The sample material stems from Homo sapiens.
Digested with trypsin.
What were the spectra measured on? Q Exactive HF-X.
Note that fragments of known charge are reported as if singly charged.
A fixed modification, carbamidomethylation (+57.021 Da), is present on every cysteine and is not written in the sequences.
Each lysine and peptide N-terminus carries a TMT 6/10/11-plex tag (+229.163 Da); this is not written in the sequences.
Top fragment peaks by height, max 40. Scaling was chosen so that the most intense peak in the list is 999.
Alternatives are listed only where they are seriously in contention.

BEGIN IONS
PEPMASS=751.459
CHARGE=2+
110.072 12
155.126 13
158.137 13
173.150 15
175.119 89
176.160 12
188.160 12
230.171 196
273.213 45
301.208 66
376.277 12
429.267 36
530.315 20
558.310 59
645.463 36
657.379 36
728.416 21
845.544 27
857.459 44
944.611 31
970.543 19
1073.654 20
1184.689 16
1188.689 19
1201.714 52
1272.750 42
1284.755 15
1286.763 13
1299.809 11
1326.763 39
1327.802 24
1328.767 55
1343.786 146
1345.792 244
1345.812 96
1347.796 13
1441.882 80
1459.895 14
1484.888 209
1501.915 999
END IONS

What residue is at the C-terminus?
Arginine [R].

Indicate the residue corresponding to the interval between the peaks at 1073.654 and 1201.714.
A gap of 128.060 fits glutamine (Q), residue mass 128.059.

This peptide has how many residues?
9 amino acid residues.

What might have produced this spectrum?
AQEVAELKR - high, 99%

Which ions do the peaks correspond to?
m/z 175.119: y1
m/z 230.171: whole tag
m/z 273.213: a1
m/z 301.208: b1
m/z 429.267: b2
m/z 530.315: a3
m/z 558.310: b3
m/z 645.463: y3
m/z 657.379: b4
m/z 728.416: b5
m/z 845.544: y5
m/z 857.459: b6
m/z 944.611: y6
m/z 970.543: b7
m/z 1073.654: y7
m/z 1184.689: y8-NH3
m/z 1201.714: y8
m/z 1299.809: a8
m/z 1327.802: b8
m/z 1501.915: precursor

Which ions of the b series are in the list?
b1, b2, b3, b4, b5, b6, b7 and b8.